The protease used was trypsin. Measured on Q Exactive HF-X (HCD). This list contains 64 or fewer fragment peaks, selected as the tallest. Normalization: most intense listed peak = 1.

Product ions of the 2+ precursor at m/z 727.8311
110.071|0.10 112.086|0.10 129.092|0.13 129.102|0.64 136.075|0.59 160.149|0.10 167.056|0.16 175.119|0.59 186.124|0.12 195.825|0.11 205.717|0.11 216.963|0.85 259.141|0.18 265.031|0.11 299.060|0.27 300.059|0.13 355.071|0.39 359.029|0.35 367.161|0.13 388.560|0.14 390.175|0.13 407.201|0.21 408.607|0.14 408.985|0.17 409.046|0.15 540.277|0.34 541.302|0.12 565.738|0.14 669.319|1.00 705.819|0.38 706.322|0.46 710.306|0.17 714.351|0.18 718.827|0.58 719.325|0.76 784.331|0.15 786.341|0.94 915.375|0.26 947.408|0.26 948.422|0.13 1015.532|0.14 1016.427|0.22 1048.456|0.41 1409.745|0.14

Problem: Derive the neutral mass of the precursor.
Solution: It is 1453.648 Da, since (m/z − 1.00728) × 2 gives that value.

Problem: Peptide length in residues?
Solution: Length: 11 residues.

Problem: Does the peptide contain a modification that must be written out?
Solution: Negative.

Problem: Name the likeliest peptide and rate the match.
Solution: YSRTYDETYTR (0.99)

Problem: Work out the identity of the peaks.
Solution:
| m/z | ion |
|---|---|
| 112.086 | R-17 immonium |
| 136.075 | Y immonium |
| 175.119 | y1 |
| 259.141 | y2-17 |
| 390.175 | b3-17 |
| 407.201 | b3 |
| 540.277 | y4 |
| 669.319 | y5 |
| 718.827 | parent-18^2+ |
| 719.325 | parent-18^2+ iso1 |
| 786.341 | b6 |
| 915.375 | b7 |
| 947.408 | y7 |
| 1016.427 | b8 |
| 1048.456 | y8 |

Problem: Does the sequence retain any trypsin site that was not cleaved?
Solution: The sequence shows 1: after R3.